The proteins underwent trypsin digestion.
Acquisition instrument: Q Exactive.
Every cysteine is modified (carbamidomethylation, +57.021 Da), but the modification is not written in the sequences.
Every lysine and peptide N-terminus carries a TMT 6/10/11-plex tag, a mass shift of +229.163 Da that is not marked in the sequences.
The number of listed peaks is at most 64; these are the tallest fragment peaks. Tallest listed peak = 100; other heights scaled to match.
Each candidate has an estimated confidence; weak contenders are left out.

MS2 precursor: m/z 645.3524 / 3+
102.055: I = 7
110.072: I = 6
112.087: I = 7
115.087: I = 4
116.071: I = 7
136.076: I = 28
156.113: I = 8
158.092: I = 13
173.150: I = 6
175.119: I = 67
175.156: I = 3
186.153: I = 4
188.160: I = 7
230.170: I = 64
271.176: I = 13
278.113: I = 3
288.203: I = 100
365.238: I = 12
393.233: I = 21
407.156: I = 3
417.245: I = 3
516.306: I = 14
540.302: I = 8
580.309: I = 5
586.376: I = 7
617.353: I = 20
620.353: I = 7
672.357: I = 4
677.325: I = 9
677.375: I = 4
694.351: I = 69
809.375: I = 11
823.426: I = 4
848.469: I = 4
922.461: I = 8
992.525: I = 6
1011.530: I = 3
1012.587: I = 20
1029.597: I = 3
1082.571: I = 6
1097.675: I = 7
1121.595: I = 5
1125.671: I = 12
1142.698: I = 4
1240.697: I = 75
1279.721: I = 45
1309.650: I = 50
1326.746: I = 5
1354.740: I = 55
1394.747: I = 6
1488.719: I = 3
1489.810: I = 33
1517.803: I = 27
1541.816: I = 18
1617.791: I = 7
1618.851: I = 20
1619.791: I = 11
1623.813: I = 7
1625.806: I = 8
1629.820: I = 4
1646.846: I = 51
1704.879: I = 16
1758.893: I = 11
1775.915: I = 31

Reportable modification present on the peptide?
No modification to report.

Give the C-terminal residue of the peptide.
R, that is, arginine.

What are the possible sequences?
* YFDKIDNYEIR [99%]

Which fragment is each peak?
102.06 → immonium E
112.09 → immonium R-NH3
136.08 → immonium Y
158.09 → y1-NH3
175.12 → y1
230.17 → tag ion
271.18 → y2-NH3
278.11 → int NY
288.20 → y2
365.24 → a1
393.23 → b1
407.16 → int NYE
417.25 → y3
540.30 → b2
580.31 → y4
586.38 → int DKI
677.33 → y5-NH3
694.35 → y5
809.38 → y6
922.46 → y7
1012.59 → b4
1097.68 → a5
1125.67 → b5
1240.70 → b6
1279.72 → y8
1326.75 → a7
1354.74 → b7
1394.75 → y9
1489.81 → a8
1517.80 → b8
1541.82 → y10
1618.85 → a9
1629.82 → b9-NH3
1646.85 → b9

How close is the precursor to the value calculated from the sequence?
m/z calculated: 645.3523. Resulting error: +0.1 ppm.

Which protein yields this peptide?
Sex pheromone staph-cAM373 (camS, Q8L313), residues 364 to 374 (not unique: other genes encoding it, 10).

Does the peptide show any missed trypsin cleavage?
Yes, 1; the enzyme did not cut after K4.